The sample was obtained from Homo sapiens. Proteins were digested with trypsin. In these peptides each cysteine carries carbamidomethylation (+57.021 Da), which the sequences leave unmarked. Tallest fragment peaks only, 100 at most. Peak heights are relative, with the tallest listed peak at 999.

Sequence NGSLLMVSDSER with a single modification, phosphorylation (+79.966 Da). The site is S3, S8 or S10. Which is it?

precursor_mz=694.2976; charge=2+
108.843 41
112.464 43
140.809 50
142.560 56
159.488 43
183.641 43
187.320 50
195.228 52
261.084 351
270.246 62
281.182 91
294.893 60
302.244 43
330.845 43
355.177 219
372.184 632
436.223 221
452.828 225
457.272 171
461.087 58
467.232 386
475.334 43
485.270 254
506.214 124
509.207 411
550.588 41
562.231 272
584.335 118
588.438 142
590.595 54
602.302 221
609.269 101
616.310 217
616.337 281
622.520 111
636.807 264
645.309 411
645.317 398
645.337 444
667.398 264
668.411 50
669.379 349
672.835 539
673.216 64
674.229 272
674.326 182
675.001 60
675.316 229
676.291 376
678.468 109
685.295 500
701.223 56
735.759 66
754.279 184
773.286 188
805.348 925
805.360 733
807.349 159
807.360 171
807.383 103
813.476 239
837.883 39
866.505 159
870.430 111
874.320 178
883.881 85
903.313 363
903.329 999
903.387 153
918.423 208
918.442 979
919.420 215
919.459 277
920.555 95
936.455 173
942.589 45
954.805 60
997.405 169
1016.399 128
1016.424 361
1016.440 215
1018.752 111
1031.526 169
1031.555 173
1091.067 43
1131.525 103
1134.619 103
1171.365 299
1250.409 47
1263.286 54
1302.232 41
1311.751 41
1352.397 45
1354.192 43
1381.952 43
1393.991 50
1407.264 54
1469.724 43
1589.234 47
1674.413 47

Placement on S8 fits y4 at 506.214 and b9 at 997.405; placement on S10 does not. The modification must be on S8, not on S3, to fit b4 at 372.184, b5 at 485.270 and y7 at 903.329. With the modification at S8, the peptide reads NGSLLMVS(+79.97)DSER.

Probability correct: 95%
Fragment annotation: y4 = 506.214 | y5 +S(+79.97) = 673.216 | y7 +MV = 903.329 | y8 +L = 1016.399 | b4 = 372.184 | b5 +L = 485.270 | b6 +M = 616.310 | b9 +VS(+79.97)D = 997.405 | y6-H2O = 754.279 | y7-H3PO4 = 805.348 | y8-H3PO4 = 918.442 | y9-H3PO4 = 1031.526 | a5 = 457.272 | parent-H3PO4 2+ = 645.309 | parent-H2O 2+ = 685.295